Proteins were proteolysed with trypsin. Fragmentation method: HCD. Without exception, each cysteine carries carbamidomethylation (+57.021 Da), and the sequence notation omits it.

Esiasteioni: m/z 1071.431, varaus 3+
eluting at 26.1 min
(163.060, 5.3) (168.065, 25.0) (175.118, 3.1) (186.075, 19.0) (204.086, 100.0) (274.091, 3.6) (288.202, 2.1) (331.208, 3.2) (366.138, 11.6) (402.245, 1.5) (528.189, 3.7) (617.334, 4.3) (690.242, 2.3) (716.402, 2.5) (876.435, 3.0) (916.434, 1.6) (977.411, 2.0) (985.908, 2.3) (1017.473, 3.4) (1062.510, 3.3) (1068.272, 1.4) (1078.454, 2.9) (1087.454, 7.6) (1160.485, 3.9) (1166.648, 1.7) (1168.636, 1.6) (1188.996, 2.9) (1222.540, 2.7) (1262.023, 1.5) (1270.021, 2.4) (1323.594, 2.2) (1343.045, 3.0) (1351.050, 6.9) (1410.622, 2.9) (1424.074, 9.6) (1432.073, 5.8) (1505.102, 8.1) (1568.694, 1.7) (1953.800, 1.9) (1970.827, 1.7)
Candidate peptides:
1. QCN[Glycan:HexNAc3Hex4]GTATCWCVNTAGVR	very likely, 90%
Modifications: an N-glycan of composition HexNAc3Hex4 on N3 | Elemental formula: C125H202N30O62S3 | Calculated mass: 3211.2738 Da | Explained intensity: 72% | Backbone bonds with an ion: 9 of 16 | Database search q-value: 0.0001 | Residues whose order the peaks leave open: Q1-A6, N12-T13, G15-V16
Annotation:
(163.060, 5.3)(?) (168.065, 25.0)(HexNAc-2H2O oxonium) (175.118, 3.1)(y1) (186.075, 19.0)(HexNAc-H2O oxonium) (204.086, 100.0)(HexNAc oxonium) (274.091, 3.6)(?) (288.202, 2.1)(?) (331.208, 3.2)(y3) (366.138, 11.6)(HexHexNAc oxonium) (402.245, 1.5)(y4) (528.189, 3.7)(Hex2HexNAc oxonium) (617.334, 4.3)(y6) (690.242, 2.3)(?) (716.402, 2.5)(y7) (876.435, 3.0)(y8) (916.434, 1.6)(?) (977.411, 2.0)(?) (985.908, 2.3)(?) (1017.473, 3.4)(?) (1062.510, 3.3)(y9) (1068.272, 1.4)(?) (1078.454, 2.9)(?) (1087.454, 7.6)(?) (1160.485, 3.9)(?) (1166.648, 1.7)(?) (1168.636, 1.6)(?) (1188.996, 2.9)(?) (1222.540, 2.7)(y10) (1262.023, 1.5)(Y3++) (1270.021, 2.4)(?) (1323.594, 2.2)(y11) (1343.045, 3.0)(Y4++) (1351.050, 6.9)(?) (1410.622, 2.9)(?) (1424.074, 9.6)(Y5++) (1432.073, 5.8)(?) (1505.102, 8.1)(?) (1568.694, 1.7)(?) (1953.800, 1.9)(?) (1970.827, 1.7)(?)